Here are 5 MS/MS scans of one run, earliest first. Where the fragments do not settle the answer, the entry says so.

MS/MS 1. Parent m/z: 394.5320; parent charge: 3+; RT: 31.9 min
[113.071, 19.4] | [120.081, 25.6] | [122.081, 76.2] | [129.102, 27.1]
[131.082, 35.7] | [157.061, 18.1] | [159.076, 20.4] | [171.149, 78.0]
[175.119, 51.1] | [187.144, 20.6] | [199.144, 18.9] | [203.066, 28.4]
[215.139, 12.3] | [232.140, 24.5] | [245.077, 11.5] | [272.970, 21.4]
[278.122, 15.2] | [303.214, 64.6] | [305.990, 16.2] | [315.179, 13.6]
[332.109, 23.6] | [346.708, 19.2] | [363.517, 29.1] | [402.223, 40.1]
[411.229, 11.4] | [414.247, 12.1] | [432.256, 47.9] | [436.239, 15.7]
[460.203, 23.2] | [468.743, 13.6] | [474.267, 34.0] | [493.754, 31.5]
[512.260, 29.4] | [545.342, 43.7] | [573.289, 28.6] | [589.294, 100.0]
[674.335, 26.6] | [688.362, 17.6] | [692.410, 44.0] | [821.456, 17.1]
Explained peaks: {"175.119": "y1 +R", "303.214": "y2 +K", "432.256": "y3 +E", "545.342": "y4 +I", "692.410": "y5 +F", "346.708": "y5²⁺", "821.456": "y6 +E", "411.229": "y6²⁺", "468.743": "y7²⁺ +D", "512.260": "y8²⁺ +S", "159.076": "b2 +GT", "414.247": "y3-H2O", "402.223": "y6-H2O²⁺", "131.082": "a2", "332.109": "SDE internal", "120.081": "immonium F"}
Putative peptide: GTSDEFIEKR 0.99
Species: Homo sapiens
Order taken from the database: G1-T2

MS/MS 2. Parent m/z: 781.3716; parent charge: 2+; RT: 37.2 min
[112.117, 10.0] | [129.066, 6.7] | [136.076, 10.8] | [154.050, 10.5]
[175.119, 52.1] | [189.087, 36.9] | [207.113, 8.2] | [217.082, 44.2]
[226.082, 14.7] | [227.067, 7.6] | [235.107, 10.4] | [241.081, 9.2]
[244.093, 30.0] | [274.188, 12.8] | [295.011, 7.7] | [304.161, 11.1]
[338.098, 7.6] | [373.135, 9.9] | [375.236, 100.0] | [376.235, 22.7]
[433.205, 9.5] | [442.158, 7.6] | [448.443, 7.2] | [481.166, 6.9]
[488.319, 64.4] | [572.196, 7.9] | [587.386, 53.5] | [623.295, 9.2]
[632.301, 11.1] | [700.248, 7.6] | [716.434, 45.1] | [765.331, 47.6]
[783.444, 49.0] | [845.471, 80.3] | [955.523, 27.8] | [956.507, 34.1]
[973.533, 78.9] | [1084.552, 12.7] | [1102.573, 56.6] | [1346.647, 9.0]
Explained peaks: {"175.119": "y1 +R", "274.188": "y2 +V", "375.236": "y3 +T", "488.319": "y4 +I", "587.386": "y5 +V", "716.434": "y6 +E", "845.471": "y7 +E", "973.533": "y8 +Q", "1102.573": "y9 +E", "217.082": "b2 +SE", "955.523": "y8-H2O", "956.507": "y8-NH3", "1084.552": "y9-H2O", "442.158": "b4-H2O", "700.248": "b6-NH3", "189.087": "a2", "244.093": "N[Deamidated]Q internal", "373.135": "EN[Deamidated]Q internal"}
Putative peptide: SEN[Deamidated]QEQEEVITVR 0.80; alternatively SENQ[Deamidated]EQEEVITVR 0.20
Too few site-determining ions to place the modification firmly.
Species: Homo sapiens

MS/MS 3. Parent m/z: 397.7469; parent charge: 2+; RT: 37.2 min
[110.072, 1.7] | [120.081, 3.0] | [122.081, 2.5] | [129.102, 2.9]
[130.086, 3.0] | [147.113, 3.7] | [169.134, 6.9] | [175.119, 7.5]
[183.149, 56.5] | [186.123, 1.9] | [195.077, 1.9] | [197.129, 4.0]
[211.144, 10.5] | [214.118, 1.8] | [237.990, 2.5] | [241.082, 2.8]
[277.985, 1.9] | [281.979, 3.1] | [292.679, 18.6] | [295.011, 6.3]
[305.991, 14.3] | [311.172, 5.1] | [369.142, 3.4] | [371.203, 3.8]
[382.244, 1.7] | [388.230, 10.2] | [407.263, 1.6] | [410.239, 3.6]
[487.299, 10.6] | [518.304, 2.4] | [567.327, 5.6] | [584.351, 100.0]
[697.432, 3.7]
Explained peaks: {"175.119": "y1 +R", "388.230": "y3 +NV", "487.299": "y4 +V", "584.351": "y5 +P", "292.679": "y5²⁺", "697.432": "y6 +L", "211.144": "b2 +PL", "407.263": "b4 +PV", "371.203": "y3-NH3", "567.327": "y5-NH3", "183.149": "a2", "169.134": "PV-CO internal", "186.123": "VN-CO internal", "197.129": "PV internal", "214.118": "VN internal", "311.172": "PVN internal", "410.239": "PVNV internal"}
Putative peptide: PLPVNVR 0.99
Species: Homo sapiens
Order taken from the database: N5-V6

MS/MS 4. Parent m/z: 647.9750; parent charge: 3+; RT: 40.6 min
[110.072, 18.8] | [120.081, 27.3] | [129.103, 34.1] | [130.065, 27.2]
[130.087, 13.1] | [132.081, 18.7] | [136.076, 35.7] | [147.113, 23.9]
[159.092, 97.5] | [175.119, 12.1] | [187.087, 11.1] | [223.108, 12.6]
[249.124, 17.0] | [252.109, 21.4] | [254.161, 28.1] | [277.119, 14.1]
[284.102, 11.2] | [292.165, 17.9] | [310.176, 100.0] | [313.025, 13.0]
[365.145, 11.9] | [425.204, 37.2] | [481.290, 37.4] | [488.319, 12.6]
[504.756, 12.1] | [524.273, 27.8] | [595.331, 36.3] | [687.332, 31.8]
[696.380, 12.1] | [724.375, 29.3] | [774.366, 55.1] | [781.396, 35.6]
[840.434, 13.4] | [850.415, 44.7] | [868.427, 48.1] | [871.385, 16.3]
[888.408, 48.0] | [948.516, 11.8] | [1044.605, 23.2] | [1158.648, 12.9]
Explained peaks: {"147.113": "y1 +K", "310.176": "y2 +Y", "425.204": "y3 +D", "524.273": "y4 +V", "687.332": "y5 +Y", "774.366": "y6 +S", "888.408": "y7 +N", "254.161": "b2 +PR", "481.290": "b4 +VQ", "595.331": "b5 +N", "724.375": "b6 +E", "781.396": "b7 +G", "868.427": "b8 +S", "129.103": "y1-H2O", "130.087": "y1-NH3", "292.165": "y2-H2O", "871.385": "y7-NH3", "850.415": "b8-H2O", "696.380": "a6", "840.434": "a8", "365.145": "NSY internal", "136.076": "immonium Y", "159.092": "immonium W"}
Putative peptide: PRVQNEGSWNSYVDYK 0.99
Species: Homo sapiens
Order taken from the database: P1-R2, V3-Q4

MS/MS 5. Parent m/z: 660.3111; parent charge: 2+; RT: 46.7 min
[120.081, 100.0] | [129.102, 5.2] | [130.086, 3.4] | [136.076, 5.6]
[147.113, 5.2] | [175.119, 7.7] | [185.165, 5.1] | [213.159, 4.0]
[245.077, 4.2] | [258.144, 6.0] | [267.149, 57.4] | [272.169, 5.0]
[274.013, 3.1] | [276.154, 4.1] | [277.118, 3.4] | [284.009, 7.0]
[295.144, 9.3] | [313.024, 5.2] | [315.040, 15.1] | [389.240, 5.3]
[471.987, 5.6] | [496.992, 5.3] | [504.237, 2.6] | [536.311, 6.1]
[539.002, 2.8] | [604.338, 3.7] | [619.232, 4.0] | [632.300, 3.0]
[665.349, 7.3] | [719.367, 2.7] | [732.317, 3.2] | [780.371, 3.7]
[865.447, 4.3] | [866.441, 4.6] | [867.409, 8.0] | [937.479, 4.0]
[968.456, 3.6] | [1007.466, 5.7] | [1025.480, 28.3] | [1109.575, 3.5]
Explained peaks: {"147.113": "y1 +K", "276.154": "y2 +E", "389.240": "y3 +I", "536.311": "y4 +F", "665.349": "y5 +E", "780.371": "y6 +D", "867.409": "y7 +S", "968.456": "y8 +T", "1025.480": "y9 +G", "295.144": "b2 +FF", "129.102": "y1-H2O", "130.086": "y1-NH3", "258.144": "y2-H2O", "1007.466": "y9-H2O", "504.237": "y9-H2O²⁺", "267.149": "a2", "245.077": "DE internal", "277.118": "EF internal", "120.081": "immonium F"}
Putative peptide: FFGTSDEFIEK 0.99
Species: Homo sapiens
Order taken from the database: none

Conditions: organism=Homo sapiens. These are HCD spectra.